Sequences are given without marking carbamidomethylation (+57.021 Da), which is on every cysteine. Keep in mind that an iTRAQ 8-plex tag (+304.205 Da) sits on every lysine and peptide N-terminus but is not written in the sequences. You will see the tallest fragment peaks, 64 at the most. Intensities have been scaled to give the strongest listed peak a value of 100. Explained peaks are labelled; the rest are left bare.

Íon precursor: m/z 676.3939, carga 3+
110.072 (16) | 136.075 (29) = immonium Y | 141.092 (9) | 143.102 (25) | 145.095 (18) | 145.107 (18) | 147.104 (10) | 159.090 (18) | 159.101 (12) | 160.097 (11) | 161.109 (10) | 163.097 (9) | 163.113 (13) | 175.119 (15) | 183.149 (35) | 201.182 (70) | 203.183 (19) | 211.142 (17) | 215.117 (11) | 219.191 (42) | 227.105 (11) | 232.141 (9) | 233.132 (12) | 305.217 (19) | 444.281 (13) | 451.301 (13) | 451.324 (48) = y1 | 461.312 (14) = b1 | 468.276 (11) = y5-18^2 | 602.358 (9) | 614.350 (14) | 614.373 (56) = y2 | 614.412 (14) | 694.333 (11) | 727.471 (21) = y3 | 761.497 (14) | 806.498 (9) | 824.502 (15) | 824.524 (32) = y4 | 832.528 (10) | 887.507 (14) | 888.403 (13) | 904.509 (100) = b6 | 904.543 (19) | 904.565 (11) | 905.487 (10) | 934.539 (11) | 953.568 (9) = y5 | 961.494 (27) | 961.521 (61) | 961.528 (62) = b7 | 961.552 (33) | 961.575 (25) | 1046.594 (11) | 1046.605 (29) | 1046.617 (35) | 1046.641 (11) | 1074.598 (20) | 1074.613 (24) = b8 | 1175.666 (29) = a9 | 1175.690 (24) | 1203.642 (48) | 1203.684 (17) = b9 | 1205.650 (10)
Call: RGLSADGIEPLYK
How sure: secure
Next best: n/a
Modifications: only the fixed ones
Error: -3.6 ppm
Bond coverage: 8 of 12
Neutral mass: 2026.160 Da
Order not fixed by the main ion series: G2-D6

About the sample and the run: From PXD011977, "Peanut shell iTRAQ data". This one is from Arachis hypogaea. Experimental condition: run type: fraction series; material: shell; extract: high-pH reversed-phase peptide fraction; itraq channels: mixed treatment conditions. Digestion was done with trypsin. Data were collected on TripleTOF 5600.